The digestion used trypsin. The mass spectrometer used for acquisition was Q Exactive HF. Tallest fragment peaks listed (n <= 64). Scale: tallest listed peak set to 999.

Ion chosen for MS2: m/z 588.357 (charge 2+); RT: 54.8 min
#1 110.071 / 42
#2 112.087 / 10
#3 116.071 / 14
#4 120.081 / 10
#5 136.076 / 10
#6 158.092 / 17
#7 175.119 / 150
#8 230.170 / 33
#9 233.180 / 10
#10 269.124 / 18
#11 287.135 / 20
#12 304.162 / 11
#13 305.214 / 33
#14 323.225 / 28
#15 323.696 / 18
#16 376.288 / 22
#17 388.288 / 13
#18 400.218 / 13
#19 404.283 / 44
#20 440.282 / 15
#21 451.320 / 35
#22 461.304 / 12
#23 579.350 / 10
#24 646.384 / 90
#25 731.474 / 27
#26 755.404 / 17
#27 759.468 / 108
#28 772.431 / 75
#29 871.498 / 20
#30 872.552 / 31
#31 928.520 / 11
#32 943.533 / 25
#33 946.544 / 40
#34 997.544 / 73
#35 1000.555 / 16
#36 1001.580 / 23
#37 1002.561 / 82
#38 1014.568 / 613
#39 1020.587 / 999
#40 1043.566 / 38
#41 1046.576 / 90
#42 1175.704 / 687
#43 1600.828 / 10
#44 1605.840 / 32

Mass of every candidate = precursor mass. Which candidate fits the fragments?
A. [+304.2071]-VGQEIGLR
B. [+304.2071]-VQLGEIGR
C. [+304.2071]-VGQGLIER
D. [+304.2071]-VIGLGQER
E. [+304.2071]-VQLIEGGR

(C)
Looking at matched b and y ions, we get 5 for A, 4 for B, 8 for C, 6 for D and 4 for E.

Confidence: almost certain, 99%
What each peak is:
ion	m/z
immonium R-NH3	112.087
y1-NH3	158.092
y1	175.119
y2-NH3	287.135
y2	304.162
tag ion	305.214
a1	376.288
y3-NH3	400.218
b1	404.283
b2	461.304
parent-H2O^2	579.350
b4	646.384
a5	731.474
y7-NH3	755.404
b5	759.468
y7	772.431
b6	872.552
parent	1175.704